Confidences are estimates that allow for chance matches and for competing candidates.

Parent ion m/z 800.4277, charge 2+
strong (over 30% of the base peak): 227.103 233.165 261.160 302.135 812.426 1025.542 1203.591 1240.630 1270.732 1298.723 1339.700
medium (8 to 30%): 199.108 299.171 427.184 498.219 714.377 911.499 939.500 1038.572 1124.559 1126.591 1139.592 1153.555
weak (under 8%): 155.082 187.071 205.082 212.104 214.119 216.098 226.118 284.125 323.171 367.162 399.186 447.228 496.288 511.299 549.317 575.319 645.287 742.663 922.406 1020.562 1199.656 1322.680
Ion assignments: y2 +EG at 205.08 | y3 +P at 302.14 | y8 at 812.43 | y9 +V at 911.50 | y10 +N at 1025.54 | y11 +T at 1126.59 | y12 +N at 1240.63 | y13 +V at 1339.70 | b2 +FI at 261.16 | b5 +VNT at 575.32 | b11 at 1199.66 | b12 +V at 1298.72 | y2-H2O at 187.07 | y3-H2O at 284.13 | y13-NH3 at 1322.68 | a2 at 233.17 | a12 at 1270.73 | internal PE-CO at 199.11 | internal VN at 214.12 | internal NT at 216.10 | internal PE at 227.10 | internal PRASV at 511.30
Best hit: FIVNTNVPRASVPEG, 99%
Molecular formula: C71H114N20O22
Calculated mass: 1598.8417 Da
Share of listed intensity explained: 73%
Protein match: Macrophage migration inhibitory factor (Mif, P34884)
Location: 4-18
Protein's organism: Mus musculus
Observed mass: 1598.841 Da
Stretches of unproven order: F1-I2, P8-S11, E14-G15

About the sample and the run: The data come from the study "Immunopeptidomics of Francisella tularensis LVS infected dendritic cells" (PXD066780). These peptides were analyzed without prior protease digestion. Spectra from Q Exactive.